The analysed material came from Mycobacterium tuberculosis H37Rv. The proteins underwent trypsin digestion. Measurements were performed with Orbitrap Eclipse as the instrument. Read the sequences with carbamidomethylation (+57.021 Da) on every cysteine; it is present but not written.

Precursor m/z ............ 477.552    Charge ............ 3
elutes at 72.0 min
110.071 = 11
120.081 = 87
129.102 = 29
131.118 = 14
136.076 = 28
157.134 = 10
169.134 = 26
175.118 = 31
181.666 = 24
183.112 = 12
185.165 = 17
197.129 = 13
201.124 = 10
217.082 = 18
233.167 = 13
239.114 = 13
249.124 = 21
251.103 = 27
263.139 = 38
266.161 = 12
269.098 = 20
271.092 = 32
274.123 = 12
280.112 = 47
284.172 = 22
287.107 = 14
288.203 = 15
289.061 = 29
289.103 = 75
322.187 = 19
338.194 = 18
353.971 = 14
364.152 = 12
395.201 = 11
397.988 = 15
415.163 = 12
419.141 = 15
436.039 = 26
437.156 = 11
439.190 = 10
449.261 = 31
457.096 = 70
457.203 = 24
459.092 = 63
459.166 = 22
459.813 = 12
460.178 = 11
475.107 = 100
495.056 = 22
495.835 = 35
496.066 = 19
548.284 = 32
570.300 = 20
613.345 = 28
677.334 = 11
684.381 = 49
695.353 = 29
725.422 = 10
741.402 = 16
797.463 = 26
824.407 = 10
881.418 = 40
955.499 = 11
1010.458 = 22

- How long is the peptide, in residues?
  11 amino acid residues.

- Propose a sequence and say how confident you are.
  1. LCFEGEFYTHK	0.99

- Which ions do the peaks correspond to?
  110.071 = imm H; 120.081 = imm F; 129.102 = y1-18; 136.076 = imm Y; 266.161 = y2-18; 274.123 = b2; 284.172 = y2; 548.284 = y4; 695.353 = y5; 881.418 = y7; 1010.458 = y8

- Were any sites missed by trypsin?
  Zero missed sites.

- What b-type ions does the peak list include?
  b2.

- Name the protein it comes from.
  Uncharacterized protein Rv1360 (Rv1360, P9WM03), residues 137 to 147.

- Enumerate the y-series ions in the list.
  y2, y4, y5, y7 and y8.